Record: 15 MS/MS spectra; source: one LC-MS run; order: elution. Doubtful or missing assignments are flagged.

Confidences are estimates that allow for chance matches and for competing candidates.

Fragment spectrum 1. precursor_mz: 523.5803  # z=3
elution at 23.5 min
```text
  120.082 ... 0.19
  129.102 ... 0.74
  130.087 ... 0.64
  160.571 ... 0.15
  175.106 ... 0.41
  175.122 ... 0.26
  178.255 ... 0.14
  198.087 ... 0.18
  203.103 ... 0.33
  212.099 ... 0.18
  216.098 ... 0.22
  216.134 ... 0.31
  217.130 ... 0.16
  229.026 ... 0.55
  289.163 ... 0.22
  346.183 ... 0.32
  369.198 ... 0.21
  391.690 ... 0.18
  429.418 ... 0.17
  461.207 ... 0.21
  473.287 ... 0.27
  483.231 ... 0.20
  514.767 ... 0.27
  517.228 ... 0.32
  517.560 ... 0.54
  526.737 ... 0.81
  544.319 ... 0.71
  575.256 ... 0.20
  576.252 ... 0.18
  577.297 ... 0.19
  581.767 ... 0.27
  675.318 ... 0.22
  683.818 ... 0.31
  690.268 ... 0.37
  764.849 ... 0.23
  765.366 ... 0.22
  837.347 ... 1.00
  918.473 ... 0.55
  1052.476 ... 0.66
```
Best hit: TTNTVSKFDNN[Deamidated]GNR
Match probability: 95%
Other possibilities: -
Formula: C63H101N21O26
Calculated mass: 1567.7227 Da
Share of listed intensity explained: 48%
Backbone bonds with an ion: 10 of 13
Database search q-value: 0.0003
Measured neutral mass: 1567.719 Da
What each peak is: 120.08 is imm(F), 175.11 is a2, 175.12 is y1, 198.09 is internal TN-H2O, 203.10 is b2, 216.10 is internal TN, 216.13 is internal SK, 289.16 is y2, 346.18 is y3, 461.21 is y4, 483.23 is y8^2, 526.74 is y9^2, 575.26 is y5, 675.32 is y12-NH3^2, 683.82 is y12^2, 690.27 is y6, 837.35 is y7, 1052.48 is y9

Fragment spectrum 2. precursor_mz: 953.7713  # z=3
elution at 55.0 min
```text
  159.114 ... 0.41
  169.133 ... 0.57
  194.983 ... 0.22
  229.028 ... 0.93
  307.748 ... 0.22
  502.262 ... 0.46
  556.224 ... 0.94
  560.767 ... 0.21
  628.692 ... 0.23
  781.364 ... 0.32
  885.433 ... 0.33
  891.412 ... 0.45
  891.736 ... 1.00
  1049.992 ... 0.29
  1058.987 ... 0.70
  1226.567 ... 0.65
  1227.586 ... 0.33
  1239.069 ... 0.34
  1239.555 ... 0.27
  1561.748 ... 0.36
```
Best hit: SVPVDEDPETEVPTHPEDGTPQPGNSK picked at isotope +1
Match probability: 60%
Other possibilities: other (prob. 40%)
Measured neutral mass: 2858.292 Da (M+1 peak)
What each peak is: 159.11 is a2, 502.26 is y5, 556.22 is internal PVDED, 781.36 is y15^2, 885.43 is y9, 1049.99 is y20-H2O^2, 1058.99 is y20^2, 1226.57 is y12, 1561.75 is y15

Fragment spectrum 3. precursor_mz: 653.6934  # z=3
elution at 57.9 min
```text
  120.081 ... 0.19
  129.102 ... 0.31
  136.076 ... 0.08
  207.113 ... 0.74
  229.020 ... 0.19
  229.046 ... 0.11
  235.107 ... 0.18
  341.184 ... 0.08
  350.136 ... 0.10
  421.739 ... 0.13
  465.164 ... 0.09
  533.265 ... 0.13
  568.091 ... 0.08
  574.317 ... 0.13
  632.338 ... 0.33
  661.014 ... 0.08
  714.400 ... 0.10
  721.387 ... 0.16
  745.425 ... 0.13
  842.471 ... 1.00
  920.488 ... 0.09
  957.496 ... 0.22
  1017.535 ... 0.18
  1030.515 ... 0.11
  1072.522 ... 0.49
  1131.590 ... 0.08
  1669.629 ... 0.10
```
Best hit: EKEITIINPAQFPDKSK picked at isotope +1
Match probability: 90%
Other possibilities: -
Formula: C88H144N22O28
Calculated mass: 1957.0520 Da
Share of listed intensity explained: 22%
Backbone bonds with an ion: 6 of 16
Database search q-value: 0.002
Measured neutral mass: 1958.058 Da (M+1 peak)
What each peak is: 120.08 is imm(F), 129.10 is y1-H2O, 574.32 is y5, 714.40 is b6, 721.39 is y6, 920.49 is y8, 1017.54 is y9, 1131.59 is y10

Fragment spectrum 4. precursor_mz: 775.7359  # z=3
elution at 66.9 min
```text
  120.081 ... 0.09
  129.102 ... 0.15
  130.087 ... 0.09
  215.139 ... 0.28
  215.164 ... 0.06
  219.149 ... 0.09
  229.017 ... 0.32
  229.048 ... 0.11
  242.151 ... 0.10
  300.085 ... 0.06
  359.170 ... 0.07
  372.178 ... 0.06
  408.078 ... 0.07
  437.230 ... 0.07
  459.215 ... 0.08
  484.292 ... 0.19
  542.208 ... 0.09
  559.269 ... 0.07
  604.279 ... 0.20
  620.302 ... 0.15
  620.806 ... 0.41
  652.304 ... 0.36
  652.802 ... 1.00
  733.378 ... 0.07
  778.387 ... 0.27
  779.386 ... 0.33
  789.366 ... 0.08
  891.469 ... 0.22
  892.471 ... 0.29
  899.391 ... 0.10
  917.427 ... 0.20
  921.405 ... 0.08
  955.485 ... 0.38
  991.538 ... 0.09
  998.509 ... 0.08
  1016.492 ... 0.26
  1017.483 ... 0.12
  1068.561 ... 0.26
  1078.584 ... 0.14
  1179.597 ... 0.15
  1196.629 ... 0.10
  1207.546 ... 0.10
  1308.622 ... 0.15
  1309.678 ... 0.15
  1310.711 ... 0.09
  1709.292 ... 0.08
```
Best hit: SDKDLETQVIQLN[Deamidated]EQVHSLK
Match probability: 65%
Other possibilities: SDKDLETQVIQLNEQ[Deamidated]VHSLK (prob. 20%); other (prob. 15%)
Too few site-determining ions to place the modification firmly.
Measured neutral mass: 2324.186 Da
What each peak is (best match): 129.10 is y1-H2O, 130.09 is y1-NH3, 459.22 is b8^2, 484.29 is y4, 559.27 is b5, 620.81 is b11-NH3^2, 789.37 is b7, 917.43 is b8, 955.49 is y8, 1016.49 is b9, 1068.56 is y9, 1179.60 is y10-NH3, 1196.63 is y10

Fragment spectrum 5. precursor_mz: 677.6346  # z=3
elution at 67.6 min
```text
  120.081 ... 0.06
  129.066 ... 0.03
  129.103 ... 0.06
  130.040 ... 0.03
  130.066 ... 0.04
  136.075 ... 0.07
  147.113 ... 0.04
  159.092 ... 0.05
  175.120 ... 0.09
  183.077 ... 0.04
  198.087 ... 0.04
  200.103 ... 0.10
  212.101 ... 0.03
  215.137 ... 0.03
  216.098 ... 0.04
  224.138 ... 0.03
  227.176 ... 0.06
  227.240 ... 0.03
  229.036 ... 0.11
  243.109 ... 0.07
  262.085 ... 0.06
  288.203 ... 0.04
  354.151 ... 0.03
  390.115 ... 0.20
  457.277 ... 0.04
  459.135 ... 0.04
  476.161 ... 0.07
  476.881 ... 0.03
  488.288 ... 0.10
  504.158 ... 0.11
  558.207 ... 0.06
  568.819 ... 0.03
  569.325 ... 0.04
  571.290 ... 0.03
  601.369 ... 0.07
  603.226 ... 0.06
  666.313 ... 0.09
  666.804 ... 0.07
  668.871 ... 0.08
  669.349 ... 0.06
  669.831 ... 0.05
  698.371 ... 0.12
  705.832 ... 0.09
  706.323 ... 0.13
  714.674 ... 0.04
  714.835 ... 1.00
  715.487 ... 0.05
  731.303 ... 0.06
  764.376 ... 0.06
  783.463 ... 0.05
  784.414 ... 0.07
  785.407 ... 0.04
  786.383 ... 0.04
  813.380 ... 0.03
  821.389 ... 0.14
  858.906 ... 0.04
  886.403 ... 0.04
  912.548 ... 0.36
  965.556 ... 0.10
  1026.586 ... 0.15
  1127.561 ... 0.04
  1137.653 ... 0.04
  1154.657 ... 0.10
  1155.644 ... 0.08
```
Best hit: C[Pyro-carbamidomethyl]VM[Oxidation]NVPSLC[Carbamidomethyl]GTDHTERR
Match probability: 40%
Other possibilities: other (prob. 60%)
Measured neutral mass: 2029.882 Da
What each peak is: 175.12 is y1, 262.09 is internal M[Oxidation]N, 390.12 is b3, 476.16 is a4, 504.16 is b4, 603.23 is b5, 666.31 is y11^2, 698.37 is y5, 705.83 is y12-H2O^2, 706.32 is y12-NH3^2, 714.84 is y12^2, 764.38 is y13^2, 821.39 is y14^2, 886.40 is y15-NH3^2

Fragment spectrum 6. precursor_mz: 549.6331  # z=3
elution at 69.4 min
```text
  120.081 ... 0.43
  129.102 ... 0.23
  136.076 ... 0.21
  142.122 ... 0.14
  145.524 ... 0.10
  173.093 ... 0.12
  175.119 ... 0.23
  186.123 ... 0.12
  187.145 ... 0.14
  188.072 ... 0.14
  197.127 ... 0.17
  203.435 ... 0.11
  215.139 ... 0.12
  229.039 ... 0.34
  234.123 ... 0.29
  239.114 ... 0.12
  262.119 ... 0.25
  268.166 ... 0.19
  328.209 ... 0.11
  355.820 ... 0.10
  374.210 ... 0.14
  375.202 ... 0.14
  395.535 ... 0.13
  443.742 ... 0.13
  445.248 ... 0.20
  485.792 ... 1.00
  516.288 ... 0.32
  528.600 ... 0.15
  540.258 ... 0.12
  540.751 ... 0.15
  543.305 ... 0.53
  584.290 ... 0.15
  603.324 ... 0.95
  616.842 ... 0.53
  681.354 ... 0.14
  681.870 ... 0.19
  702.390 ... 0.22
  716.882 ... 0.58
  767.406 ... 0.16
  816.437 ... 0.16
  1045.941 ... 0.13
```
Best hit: LTAEFN[Deamidated]GLTLTGRPR
Match probability: 98%
Other possibilities: -
Formula: C72H119N21O23
Calculated mass: 1645.8788 Da
Share of listed intensity explained: 43%
Backbone bonds with an ion: 6 of 14
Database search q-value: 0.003
Measured neutral mass: 1645.877 Da
What each peak is: 120.08 is imm(F), 173.09 is internal TA, 175.12 is y1, 187.15 is a2, 197.13 is b2-H2O, 215.14 is b2, 268.17 is b3-H2O, 485.79 is y9^2, 543.31 is y10^2, 616.84 is y11^2, 716.88 is y13^2, 767.41 is y14^2

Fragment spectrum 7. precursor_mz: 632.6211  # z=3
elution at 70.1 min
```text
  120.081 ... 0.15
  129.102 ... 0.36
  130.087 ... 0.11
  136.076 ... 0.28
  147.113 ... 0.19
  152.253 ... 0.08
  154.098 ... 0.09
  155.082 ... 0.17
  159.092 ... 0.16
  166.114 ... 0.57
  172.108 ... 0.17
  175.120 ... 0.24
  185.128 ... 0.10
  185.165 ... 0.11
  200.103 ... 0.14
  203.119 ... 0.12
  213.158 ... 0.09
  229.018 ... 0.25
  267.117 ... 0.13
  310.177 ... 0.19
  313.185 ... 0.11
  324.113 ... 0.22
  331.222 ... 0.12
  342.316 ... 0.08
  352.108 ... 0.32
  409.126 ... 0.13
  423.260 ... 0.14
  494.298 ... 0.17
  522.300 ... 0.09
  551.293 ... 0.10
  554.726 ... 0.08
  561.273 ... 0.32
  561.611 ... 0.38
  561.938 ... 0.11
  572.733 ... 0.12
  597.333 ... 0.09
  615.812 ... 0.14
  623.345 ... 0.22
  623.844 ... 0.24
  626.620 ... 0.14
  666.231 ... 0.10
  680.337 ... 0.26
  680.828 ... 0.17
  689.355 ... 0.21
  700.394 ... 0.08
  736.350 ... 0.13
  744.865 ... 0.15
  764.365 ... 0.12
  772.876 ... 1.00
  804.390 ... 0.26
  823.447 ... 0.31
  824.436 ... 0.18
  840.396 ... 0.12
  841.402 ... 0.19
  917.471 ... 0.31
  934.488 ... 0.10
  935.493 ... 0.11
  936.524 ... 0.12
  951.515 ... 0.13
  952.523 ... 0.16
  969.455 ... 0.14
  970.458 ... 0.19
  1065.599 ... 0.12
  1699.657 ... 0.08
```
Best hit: C[Pyro-carbamidomethyl]AHGQEELNEWLDRR
Match probability: 75%
Other possibilities: other (prob. 25%)
Measured neutral mass: 1894.841 Da
What each peak is: 159.09 is imm(W), 166.11 is y2^2, 175.12 is y1, 324.11 is a3, 331.22 is y2, 352.11 is b3, 409.13 is b4, 551.29 is y8^2, 561.27 is y13^3, 561.61 is y13^3 isotope, 615.81 is y9^2, 626.62 is parent-H2O^3, 666.23 is b6, 680.34 is y10^2, 764.37 is y12-NH3^2, 772.88 is y12^2, 841.40 is y13^2

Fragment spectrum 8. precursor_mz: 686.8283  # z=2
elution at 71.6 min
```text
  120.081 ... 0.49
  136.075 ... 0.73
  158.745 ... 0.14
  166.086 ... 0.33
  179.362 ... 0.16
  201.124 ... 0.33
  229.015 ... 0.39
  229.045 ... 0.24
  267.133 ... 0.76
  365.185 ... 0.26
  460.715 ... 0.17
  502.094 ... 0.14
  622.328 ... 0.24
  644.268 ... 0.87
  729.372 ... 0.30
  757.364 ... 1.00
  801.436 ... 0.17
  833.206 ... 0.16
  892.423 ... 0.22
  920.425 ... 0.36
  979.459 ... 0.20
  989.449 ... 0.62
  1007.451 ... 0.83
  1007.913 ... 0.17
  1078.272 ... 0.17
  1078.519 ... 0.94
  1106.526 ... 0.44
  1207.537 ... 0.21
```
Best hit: RDGSGGGGIYSVTF
Match probability: 90%
Other possibilities: -
Formula: C59H89N17O21
Calculated mass: 1371.6419 Da
Share of listed intensity explained: 69%
Backbone bonds with an ion: 6 of 13
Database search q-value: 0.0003
Measured neutral mass: 1371.642 Da
What each peak is: 120.08 is imm(F), 136.08 is imm(Y), 166.09 is y1, 201.12 is internal VT, 267.13 is y2, 460.72 is b10^2, 644.27 is b8, 729.37 is y6, 757.36 is b9, 892.42 is a10, 920.43 is b10, 979.46 is a11, 989.45 is b11-H2O, 1007.45 is b11, 1106.53 is b12

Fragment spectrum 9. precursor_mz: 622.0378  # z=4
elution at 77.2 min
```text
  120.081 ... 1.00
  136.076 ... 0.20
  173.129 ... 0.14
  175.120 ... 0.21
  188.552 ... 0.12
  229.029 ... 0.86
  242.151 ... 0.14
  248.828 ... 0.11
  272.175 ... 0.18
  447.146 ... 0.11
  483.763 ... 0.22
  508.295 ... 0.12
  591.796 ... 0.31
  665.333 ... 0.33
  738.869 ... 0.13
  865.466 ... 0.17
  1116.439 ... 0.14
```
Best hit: INDDDSFTTFFSETGN[Deamidated]GKHVPR
Match probability: 85%
Other possibilities: other (prob. 15%)
Formula: C108H157N29O39
Calculated mass: 2484.1193 Da
Share of listed intensity explained: 60%
Backbone bonds with an ion: 8 of 21
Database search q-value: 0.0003
Measured neutral mass: 2484.122 Da
What each peak is: 120.08 is imm(F), 175.12 is y1, 272.18 is y2, 483.76 is y9^2, 508.30 is y4, 591.80 is y11^2, 665.33 is y12^2, 738.87 is y13^2, 865.47 is y8

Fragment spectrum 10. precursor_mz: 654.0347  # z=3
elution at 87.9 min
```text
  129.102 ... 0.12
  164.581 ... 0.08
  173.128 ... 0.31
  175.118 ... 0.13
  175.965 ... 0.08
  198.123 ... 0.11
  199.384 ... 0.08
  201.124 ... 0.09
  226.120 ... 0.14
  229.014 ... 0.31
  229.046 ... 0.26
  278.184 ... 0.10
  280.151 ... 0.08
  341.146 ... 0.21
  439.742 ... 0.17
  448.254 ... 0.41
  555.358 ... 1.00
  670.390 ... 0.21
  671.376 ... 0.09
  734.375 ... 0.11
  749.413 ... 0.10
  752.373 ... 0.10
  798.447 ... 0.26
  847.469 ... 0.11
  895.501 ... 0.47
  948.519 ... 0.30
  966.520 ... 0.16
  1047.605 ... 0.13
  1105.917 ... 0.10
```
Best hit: SIVDLHSITVPQDPAVLR
Match probability: 90%
Other possibilities: -
Formula: C87H146N24O27
Calculated mass: 1959.0789 Da
Share of listed intensity explained: 74%
Backbone bonds with an ion: 7 of 17
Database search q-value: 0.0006
Measured neutral mass: 1959.082 Da
What each peak is: 173.13 is a2, 175.12 is y1, 198.12 is internal PQ-CO, 201.12 is b2, 226.12 is internal PQ, 278.18 is y5^2, 341.15 is internal PQD, 439.74 is y8-NH3^2, 448.25 is y8^2, 555.36 is y5, 670.39 is y6, 734.38 is b7-H2O, 798.45 is y7, 847.47 is b8-H2O, 895.50 is y8, 948.52 is b9-H2O, 966.52 is b9

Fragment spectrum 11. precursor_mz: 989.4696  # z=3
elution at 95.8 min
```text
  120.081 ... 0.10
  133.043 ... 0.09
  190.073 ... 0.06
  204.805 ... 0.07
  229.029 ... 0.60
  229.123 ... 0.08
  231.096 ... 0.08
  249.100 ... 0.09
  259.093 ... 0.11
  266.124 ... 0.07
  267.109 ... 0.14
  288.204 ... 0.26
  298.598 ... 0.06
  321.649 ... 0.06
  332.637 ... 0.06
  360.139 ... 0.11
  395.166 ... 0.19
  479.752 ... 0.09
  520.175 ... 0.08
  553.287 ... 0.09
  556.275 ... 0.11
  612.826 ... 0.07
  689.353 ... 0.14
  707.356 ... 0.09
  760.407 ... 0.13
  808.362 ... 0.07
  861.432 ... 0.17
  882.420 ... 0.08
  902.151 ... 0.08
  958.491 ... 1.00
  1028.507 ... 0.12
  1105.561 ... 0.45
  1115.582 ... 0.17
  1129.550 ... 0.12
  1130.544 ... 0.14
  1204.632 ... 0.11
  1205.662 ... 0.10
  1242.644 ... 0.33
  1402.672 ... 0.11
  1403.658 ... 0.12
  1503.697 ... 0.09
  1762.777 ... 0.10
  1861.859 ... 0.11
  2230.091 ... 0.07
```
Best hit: unidentified
Measured neutral mass: 2965.387 Da

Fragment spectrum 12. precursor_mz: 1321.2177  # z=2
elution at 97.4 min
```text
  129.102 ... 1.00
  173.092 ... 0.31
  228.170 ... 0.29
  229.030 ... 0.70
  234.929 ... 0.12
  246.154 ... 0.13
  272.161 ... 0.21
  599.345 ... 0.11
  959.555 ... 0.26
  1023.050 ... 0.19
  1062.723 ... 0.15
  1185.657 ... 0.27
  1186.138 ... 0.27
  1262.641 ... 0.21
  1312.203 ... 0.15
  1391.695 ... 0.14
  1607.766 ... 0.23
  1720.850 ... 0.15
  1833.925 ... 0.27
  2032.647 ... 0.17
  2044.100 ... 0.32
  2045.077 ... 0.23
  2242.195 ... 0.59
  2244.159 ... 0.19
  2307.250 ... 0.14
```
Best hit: TAVKPTPIILTDQ[Deamidated]GMDLTSLAVEAR
Match probability: 90%
Other possibilities: -
Formula: C115H197N29O39S
Calculated mass: 2640.4044 Da
Share of listed intensity explained: 48%
Backbone bonds with an ion: 11 of 24
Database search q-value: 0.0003
Measured neutral mass: 2640.421 Da
What each peak is: 173.09 is b2, 228.17 is internal VK, 246.15 is y2, 272.16 is b3, 959.56 is y9, 1262.64 is y12, 1312.20 is parent-H2O^2, 1391.70 is y13, 1607.77 is y15, 1720.85 is y16, 1833.93 is y17, 2044.10 is y19, 2242.20 is y21

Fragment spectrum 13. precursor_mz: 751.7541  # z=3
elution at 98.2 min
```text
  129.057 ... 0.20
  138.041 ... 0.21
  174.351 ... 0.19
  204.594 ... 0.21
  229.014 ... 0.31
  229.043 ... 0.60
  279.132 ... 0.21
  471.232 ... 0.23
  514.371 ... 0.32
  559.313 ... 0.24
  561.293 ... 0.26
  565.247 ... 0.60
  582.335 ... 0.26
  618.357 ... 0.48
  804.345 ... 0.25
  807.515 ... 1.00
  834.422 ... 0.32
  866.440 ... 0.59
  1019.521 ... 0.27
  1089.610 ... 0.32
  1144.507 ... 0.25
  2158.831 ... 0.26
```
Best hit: VRLEPVLPC[Carbamidomethyl]VAALSSVGTLDR picked at isotope +1
Match probability: 60%
Other possibilities: other (prob. 40%)
Measured neutral mass: 2252.240 Da (M+1 peak)
What each peak is: 561.29 is y5, 582.34 is b10^2, 807.52 is b7, 834.42 is y8, 1089.61 is y11

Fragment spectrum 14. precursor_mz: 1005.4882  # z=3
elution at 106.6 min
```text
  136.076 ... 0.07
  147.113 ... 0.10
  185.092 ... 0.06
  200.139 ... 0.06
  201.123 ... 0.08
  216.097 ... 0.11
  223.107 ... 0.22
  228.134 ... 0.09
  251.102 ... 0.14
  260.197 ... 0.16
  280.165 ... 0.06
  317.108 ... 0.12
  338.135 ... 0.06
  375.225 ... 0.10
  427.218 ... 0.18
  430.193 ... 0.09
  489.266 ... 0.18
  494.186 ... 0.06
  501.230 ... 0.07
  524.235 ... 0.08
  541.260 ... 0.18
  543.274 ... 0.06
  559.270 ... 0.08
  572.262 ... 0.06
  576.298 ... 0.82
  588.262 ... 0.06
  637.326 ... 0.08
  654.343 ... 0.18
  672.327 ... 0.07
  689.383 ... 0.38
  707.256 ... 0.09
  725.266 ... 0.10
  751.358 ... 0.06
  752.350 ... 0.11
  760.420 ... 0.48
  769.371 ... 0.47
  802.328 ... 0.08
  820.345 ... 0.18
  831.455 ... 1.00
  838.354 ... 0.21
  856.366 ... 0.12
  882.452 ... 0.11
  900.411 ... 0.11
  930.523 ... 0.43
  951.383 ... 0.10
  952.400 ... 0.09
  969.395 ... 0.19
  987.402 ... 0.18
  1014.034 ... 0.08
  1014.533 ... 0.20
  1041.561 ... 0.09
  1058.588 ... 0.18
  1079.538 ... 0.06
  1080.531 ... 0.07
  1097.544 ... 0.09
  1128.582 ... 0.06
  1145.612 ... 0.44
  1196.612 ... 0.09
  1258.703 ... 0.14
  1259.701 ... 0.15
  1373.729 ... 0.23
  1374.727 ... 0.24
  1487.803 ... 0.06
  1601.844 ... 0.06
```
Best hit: SYSSSSGSLMPSLEN[Deamidated]LDLSQVAAISNDLK
Match probability: 90%
Other possibilities: -
Formula: C127H208N32O50S
Calculated mass: 3013.4438 Da
Share of listed intensity explained: 74%
Backbone bonds with an ion: 18 of 28
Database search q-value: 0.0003
Measured neutral mass: 3013.443 Da
What each peak is: 136.08 is imm(Y), 147.11 is y1, 185.09 is internal PS, 200.14 is internal QV-CO, 201.12 is internal SL, 216.10 is internal SQ, 223.11 is a2, 228.13 is internal QV, 251.10 is b2, 260.20 is y2, 317.11 is internal SND, 338.14 is b3, 375.23 is y3, 427.22 is internal PSLE, 430.19 is internal ISND, 489.27 is y4, 494.19 is b5-H2O, 559.27 is y5-NH3, 576.30 is y5, 689.38 is y6, 725.27 is b8-H2O, 760.42 is y7, 831.46 is y8, 838.35 is b9-H2O, 856.37 is b9, 930.52 is y9, 969.40 is b10-H2O, 987.40 is b10, 1014.53 is y19^2, 1041.56 is y10-NH3, 1058.59 is y10, 1128.58 is y11-NH3, 1145.61 is y11, 1258.70 is y12, 1259.70 is y12 isotope, 1373.73 is y13, 1374.73 is y13 isotope, 1601.84 is y15

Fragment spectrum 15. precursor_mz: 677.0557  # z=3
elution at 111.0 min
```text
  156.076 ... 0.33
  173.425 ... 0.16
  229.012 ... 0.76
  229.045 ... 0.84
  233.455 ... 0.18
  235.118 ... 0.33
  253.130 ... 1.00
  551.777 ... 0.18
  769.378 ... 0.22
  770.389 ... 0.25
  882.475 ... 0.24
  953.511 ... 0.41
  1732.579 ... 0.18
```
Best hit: MPIIQDALAVLTNAVIIPH
Match probability: 90%
Other possibilities: -
Formula: C93H157N23O25S
Calculated mass: 2028.1442 Da
Share of listed intensity explained: 50%
Backbone bonds with an ion: 5 of 18
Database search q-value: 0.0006
Measured neutral mass: 2028.145 Da
What each peak is: 156.08 is y1, 235.12 is y2-H2O, 253.13 is y2, 769.38 is b7, 882.48 is b8, 953.51 is b9

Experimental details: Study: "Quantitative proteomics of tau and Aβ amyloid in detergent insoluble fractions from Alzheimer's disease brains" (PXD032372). The sample originates from Homo sapiens. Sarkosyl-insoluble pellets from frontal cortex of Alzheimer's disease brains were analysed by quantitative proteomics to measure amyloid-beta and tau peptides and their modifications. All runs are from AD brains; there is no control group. The enzyme used for digestion was trypsin. The measurements used Orbitrap Eclipse as the mass spectrometer and HCD for fragmentation.